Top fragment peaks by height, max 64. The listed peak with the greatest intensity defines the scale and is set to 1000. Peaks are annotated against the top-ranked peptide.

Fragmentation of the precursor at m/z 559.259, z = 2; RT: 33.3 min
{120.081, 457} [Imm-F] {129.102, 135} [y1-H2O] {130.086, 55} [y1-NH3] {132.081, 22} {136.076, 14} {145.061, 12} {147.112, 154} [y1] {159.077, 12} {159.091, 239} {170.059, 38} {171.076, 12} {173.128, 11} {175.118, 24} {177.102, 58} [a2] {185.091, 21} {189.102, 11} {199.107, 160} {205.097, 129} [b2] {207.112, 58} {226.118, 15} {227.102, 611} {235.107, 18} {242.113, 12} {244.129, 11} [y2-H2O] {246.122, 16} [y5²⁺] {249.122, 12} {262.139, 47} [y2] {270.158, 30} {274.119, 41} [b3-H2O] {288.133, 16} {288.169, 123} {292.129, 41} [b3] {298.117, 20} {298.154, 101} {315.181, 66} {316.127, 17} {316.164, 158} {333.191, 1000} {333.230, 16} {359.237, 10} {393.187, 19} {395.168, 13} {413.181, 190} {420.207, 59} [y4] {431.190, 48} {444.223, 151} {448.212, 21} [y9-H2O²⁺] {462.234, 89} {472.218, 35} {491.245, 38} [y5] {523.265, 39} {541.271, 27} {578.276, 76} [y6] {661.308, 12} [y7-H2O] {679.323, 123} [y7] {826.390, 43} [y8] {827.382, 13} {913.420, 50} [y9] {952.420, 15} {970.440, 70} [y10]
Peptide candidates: {"FGSFTSASADK": "99%"}
Mods: none
Elemental formula: C49H72N12O18
Share of listed intensity explained: 32%
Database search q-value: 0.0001
From protein: Anaphase-promoting complex subunit 4 (Anapc4, Q91W96)
Residues: 620-630
Precursor neutral mass: 1116.503 Da

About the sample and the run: The origin of the sample is Mus musculus. Conditions of this sample: material: male germ cells; fraction: fraction 2. The protease used was trypsin. Spectra were recorded on Q Exactive HF using HCD fragmentation.